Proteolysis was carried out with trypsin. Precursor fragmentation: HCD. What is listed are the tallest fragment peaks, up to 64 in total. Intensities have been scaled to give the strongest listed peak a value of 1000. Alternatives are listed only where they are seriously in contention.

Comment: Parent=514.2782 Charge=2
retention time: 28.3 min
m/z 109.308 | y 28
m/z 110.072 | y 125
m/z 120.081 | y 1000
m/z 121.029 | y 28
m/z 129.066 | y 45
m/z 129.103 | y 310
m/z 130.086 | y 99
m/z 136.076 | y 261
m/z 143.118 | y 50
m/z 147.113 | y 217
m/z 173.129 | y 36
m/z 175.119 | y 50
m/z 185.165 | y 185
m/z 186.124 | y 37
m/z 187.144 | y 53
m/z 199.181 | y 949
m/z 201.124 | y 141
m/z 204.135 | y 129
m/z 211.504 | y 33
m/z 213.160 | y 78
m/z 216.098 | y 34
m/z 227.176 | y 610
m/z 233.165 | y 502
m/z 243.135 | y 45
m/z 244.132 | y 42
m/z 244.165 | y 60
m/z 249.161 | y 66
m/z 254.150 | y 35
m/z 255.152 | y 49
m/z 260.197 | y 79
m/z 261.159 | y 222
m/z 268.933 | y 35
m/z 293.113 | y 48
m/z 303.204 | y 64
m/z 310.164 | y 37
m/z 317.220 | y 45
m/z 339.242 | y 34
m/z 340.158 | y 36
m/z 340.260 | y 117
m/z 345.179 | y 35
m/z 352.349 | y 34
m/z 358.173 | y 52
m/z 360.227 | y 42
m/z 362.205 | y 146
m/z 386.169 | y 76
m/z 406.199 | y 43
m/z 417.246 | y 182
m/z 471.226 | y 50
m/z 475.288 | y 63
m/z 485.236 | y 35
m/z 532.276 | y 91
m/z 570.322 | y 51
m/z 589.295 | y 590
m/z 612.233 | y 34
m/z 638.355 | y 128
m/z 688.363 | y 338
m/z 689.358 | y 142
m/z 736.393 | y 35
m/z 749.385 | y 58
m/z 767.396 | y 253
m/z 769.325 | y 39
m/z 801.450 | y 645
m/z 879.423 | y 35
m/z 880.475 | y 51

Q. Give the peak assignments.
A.
147.113: y1 +K
362.205: y3 +TN
475.288: y4 +L
638.355: y5 +Y
880.475: y7 +LE
261.159: b2 +FL
767.396: b6
129.103: y1-H2O
130.086: y1-NH3
244.132: y2-NH3
345.179: y3-NH3
749.385: b6-H2O
233.165: a2
406.199: internal LEY
120.081: F immonium
136.076: Y immonium

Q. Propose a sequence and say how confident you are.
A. FLEYLTNK
Estimated confidence: 99%
Also possible: nothing close
Probable co-eluting peptide: LILVGDGGVGK/2 at m/z 514.31, with y2 204.135, b2 227.176, y3 303.204, b3 340.260, y4 360.227, y5 417.246, y6 532.276, y7 589.295, y8 688.363, y9 801.450